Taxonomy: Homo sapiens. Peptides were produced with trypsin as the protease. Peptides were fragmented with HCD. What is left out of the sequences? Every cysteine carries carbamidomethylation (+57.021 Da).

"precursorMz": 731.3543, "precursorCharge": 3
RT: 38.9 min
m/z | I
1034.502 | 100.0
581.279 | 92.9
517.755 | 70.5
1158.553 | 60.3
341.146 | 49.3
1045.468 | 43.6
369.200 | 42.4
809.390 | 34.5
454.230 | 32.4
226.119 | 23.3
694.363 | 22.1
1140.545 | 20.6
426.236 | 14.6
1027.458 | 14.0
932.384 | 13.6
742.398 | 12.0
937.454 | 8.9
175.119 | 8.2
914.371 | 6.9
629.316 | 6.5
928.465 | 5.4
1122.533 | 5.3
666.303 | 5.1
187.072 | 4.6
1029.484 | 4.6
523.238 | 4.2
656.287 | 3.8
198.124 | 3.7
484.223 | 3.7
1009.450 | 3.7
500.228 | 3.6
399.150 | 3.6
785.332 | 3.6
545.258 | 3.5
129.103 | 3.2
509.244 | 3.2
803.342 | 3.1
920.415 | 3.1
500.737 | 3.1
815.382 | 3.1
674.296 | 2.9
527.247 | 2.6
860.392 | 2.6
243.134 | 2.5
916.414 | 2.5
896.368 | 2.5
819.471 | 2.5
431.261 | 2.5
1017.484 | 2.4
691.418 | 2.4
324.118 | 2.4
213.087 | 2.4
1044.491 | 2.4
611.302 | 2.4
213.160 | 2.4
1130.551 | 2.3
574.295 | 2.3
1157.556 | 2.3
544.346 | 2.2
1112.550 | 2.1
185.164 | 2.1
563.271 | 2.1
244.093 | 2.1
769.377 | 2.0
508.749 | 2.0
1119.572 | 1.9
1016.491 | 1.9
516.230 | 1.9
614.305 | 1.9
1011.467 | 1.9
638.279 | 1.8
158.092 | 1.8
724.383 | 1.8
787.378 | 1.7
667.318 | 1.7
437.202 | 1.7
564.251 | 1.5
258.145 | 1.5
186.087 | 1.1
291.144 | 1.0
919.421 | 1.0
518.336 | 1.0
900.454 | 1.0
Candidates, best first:
- ETGEKEEQ[Deamidated]LIPQDIPDGHR - 0.99
PTMs: deamidation on Q8; Intensity explained: 85%; Cleavages seen: 13 of 18; Stretches of unproven order: E1-K5, G17-H18
Fragment matches: {"y1-NH3": 158.092, "y1": 175.119, "int. GE": 187.072, "int. PQ-CO": 198.124, "b2-H2O": 213.087, "int. PQ": 226.119, "int. Q[Deamidated]L": 243.134, "int. QD": 244.093, "int. EK": 258.145, "y5²⁺": 291.144, "int. PQD": 341.146, "y3": 369.200, "b4-H2O": 399.150, "int. IPQD": 454.230, "y4": 484.223, "y9-H2O²⁺": 508.749, "y9-NH3²⁺": 509.244, "int. EKEE": 516.230, "y9²⁺": 517.755, "b9²⁺": 523.238, "b5-H2O": 527.247, "b5": 545.258, "y5-H2O": 563.271, "y5-NH3": 564.251, "y10²⁺": 574.295, "y5": 581.279, "b6-H2O": 656.287, "b6": 674.296, "y6": 694.363, "b7-H2O": 785.332, "b7": 803.342, "y7": 809.390, "b8-H2O": 914.371, "y8-NH3": 920.415, "b8": 932.384, "y8": 937.454, "y9-H2O": 1016.491, "y9-NH3": 1017.484, "b9-H2O": 1027.458, "y9": 1034.502, "b9": 1045.468, "y10-NH3": 1130.551, "b10-H2O": 1140.545, "b10": 1158.553}